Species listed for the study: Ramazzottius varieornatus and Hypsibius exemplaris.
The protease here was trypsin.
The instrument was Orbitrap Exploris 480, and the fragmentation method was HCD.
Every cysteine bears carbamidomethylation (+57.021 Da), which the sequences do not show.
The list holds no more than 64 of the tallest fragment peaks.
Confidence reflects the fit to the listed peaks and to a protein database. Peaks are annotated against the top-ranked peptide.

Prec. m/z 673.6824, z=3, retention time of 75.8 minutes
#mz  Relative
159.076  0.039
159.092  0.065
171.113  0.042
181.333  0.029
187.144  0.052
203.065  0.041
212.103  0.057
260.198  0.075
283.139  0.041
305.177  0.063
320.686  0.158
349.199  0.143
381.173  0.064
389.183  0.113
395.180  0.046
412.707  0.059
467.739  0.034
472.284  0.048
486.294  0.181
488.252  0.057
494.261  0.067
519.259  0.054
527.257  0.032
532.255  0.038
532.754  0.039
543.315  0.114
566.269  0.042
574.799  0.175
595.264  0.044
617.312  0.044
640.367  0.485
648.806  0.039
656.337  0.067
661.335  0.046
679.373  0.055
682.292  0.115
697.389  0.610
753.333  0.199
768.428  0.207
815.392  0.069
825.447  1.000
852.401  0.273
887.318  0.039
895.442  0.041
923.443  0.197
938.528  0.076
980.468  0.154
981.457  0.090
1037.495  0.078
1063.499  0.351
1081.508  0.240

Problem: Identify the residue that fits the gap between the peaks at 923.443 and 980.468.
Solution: Gap of 57.025 observed, consistent with residue mass 57.021 for glycine (G).

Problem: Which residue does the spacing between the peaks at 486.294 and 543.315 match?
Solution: Gap: 57.021 | Match: glycine (G) | Residue mass: 57.021

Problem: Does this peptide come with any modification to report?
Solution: No, none.

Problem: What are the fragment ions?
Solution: 159.076 (b2), 159.092 (immonium W), 171.113 (internal AV), 212.103 (internal GPG), 260.198 (y2), 283.139 (internal GAGP), 320.686 (y6++), 349.199 (y7++), 486.294 (y4), 494.261 (internal PGPEL), 532.255 (b11-H2O++), 532.754 (b11-H2O++ M+1), 543.315 (y5), 617.312 (b13-H2O++), 640.367 (y6), 679.373 (y7-H2O), 682.292 (b6), 697.389 (y7), 753.333 (b7), 768.428 (y8), 825.447 (y9), 852.401 (b8), 895.442 (a9), 923.443 (b9), 938.528 (y10), 980.468 (b10), 1063.499 (b11-H2O), 1081.508 (b11)

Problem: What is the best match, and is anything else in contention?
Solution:
1) ASEAWHAVAGTIGAGPGPELK 0.99

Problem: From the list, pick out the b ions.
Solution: b2, b6, b7, b8, b9, b10 and b11.

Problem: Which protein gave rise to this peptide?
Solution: Uncharacterized protein (RvY_08222-1, A0A1D1V541, Ramazzottius varieornatus), residues 167 to 187.

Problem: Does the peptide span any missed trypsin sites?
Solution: No missed cleavages.

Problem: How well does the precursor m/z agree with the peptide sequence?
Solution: Calc. m/z 673.6813, error +1.6 ppm.